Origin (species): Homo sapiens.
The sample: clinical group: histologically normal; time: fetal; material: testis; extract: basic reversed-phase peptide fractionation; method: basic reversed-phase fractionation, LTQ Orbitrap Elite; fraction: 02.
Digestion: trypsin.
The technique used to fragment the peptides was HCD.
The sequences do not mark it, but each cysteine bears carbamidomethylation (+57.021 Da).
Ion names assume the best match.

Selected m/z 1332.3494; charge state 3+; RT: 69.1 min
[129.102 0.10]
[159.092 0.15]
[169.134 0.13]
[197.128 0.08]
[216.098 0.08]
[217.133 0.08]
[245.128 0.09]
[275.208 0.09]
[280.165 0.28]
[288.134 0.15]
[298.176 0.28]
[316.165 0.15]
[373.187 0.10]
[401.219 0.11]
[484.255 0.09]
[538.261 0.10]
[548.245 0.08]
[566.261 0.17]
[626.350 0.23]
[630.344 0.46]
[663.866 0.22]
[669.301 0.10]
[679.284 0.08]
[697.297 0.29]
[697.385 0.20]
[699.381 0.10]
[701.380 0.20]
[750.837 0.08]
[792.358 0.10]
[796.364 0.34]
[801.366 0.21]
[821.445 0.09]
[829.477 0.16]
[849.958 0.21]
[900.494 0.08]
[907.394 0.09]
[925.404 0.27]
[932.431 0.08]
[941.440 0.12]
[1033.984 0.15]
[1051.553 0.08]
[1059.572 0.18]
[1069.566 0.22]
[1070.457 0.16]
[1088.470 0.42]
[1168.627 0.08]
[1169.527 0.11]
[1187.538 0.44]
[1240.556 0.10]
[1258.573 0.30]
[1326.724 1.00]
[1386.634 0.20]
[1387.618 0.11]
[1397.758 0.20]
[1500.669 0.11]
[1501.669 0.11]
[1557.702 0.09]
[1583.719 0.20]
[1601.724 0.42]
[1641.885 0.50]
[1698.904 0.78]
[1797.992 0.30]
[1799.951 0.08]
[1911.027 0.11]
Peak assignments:
y2 +KK 275.208
y5 +PEE 630.344
y6 +A 701.380
y7 +K 829.477
y9 +TE 1059.572
y12 +PGI 1326.724
y12 2+ 663.866
y13 +A 1397.758
y13 2+ 699.381
y15 +PF 1641.885
y15 2+ 821.445
y16 +G 1698.904
y16 2+ 849.958
b5 566.261
b6 +M 697.297
b7 +V 796.364
b8 +E 925.404
b9 +Y 1088.470
b10 +V 1187.538
b11 +A 1258.573
b12 +Q 1386.634
b13 +N 1500.669
b13 2+ 750.837
b14 +T 1601.724
b14 2+ 801.366
y1-H2O 129.102
b5-H2O 548.245
b6-H2O 679.284
b8-H2O 907.394
b9-H2O 1070.457
b10-H2O 1169.527
b11-H2O 1240.556
b14-H2O 1583.719
b14-H2O 2+ 792.358
b17-NH3 2+ 941.440
b18-H2O 2+ 1033.984
a5 538.261
a6 669.301
int. PV-CO 169.134
int. PV 197.128
int. NT 216.098
int. PF-CO 217.133
int. PF 245.128
int. TPV-H2O 280.165
int. TW 288.134
int. TPV 298.176
int. PFA 316.165
int. GPFA 373.187
int. TWL 401.219
int. PVTW 484.255
int. PGITEK 626.350
imm W 159.092
b13 isotope 1501.669
First choice: EALDHMVEYVAQNTPVTWLVGPFAPGITEKAPEEKK
Confidence: confident, 99%
Elemental formula: C182H280N44O55S
Theoretical neutral mass: 3994.0186 Da
Mass error: +1.9 ppm
Explained intensity: 89%
Protein match: Perilipin-3 (PLIN3, O60664)
Measured neutral mass: 3994.026 Da
Order taken from the database: E1-H5, P15-V20, P22-F23, P25-I27, T28-E29, P32-E34